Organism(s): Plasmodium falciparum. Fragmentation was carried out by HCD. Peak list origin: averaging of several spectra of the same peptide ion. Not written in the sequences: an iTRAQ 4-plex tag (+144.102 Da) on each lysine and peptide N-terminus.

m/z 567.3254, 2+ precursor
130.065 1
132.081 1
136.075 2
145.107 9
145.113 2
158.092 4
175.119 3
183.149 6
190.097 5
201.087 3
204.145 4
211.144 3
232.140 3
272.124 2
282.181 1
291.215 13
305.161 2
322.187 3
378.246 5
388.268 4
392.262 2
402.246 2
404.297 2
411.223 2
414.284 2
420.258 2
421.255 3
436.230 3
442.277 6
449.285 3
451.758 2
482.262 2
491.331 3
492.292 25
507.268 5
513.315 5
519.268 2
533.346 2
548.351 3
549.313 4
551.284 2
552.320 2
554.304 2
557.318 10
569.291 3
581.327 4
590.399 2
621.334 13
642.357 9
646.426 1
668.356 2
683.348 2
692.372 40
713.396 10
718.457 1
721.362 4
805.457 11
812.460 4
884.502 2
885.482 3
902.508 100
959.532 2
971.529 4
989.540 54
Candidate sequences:
- SPIAEAVFR: very high, 99%
PTMs: only the fixed ones | Chemical formula: C49[13C]3H84N13[15N]O14 | Monoisotopic mass: 1132.6362 Da | Explained intensity: 65% | Cleavages seen: 8 of 8
Assignments: 902.51 [y8+], 692.37 [y6+], 492.29 [y4+], 621.33 [y5+], 805.46 [y7+], 713.40 [b6+], 642.36 [b5+], 145.11 [whole tag], 183.15 [int PI-CO], 442.28 [b3+], 513.32 [b4+], 581.33 [int PIAEAV], 204.15 [a1+], 812.46 [b7+], 158.09 [y1-NH3+], 885.48 [y8-NH3+], 211.14 [int PI], 421.26 [y3+], 175.12 [y1+], 322.19 [y2+], 232.14 [b1+], 201.09 [int AE], 482.26 [int PIAEA], 272.12 [int AEA], 411.22 [int PIAE], 414.28 [a3+], 959.53 [b8+], 451.76 [y8++], 884.50 [y8-H2O+], 305.16 [y2-NH3+], 282.18 [int PIA]